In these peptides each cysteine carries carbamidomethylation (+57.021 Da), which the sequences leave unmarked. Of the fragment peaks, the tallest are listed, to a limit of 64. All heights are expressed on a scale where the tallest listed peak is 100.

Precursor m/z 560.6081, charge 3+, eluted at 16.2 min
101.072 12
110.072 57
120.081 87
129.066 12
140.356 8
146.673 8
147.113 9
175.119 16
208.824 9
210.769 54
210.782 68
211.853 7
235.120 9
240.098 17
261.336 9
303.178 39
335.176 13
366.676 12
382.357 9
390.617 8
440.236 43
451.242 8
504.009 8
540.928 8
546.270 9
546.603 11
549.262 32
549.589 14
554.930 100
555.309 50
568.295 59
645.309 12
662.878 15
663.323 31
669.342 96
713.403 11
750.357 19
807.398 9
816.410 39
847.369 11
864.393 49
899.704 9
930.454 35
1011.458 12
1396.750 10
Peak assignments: 175.12 = y1+ +R | 303.18 = y2+ +Q | 440.24 = y3+ +H | 568.30 = y4+ +Q | 669.34 = y5+ +T | 335.18 = y5++ | 816.41 = y6+ +F | 930.45 = y7+ +N | 663.32 = b5+ | 750.36 = b6+ +S | 864.39 = b7+ +N | 1011.46 = b8+ +F | 645.31 = b5-H2O+ | 366.68 = b6-H2O++ | 847.37 = b7-NH3+ | 554.93 = precursor-NH3+++ | 101.07 = imm Q | 110.07 = imm H | 120.08 = imm F
First choice: [Carbamyl]-RFSQTSNFTQHQR
Conf.: high, 99%
PTMs: carbamylation on the N-terminus; Chemical formula: C70H106N26O23; Theoretical neutral mass: 1678.7924 Da; Cleavages seen: 8 of 12; Source protein: Zinc finger protein 623 (ZNF623, O75123); Position in protein: 355-367; Order not fixed by the main ion series: R1-T5

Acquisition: The origin of the sample is Homo sapiens. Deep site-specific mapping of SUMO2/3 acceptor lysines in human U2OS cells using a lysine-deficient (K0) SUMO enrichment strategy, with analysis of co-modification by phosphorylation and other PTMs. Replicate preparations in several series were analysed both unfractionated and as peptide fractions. Sample details: strain: U2OS; material: cells; method: Q Exactive HF; fraction: F6. Enzymatic digestion was performed using trypsin. Fragmentation method: HCD.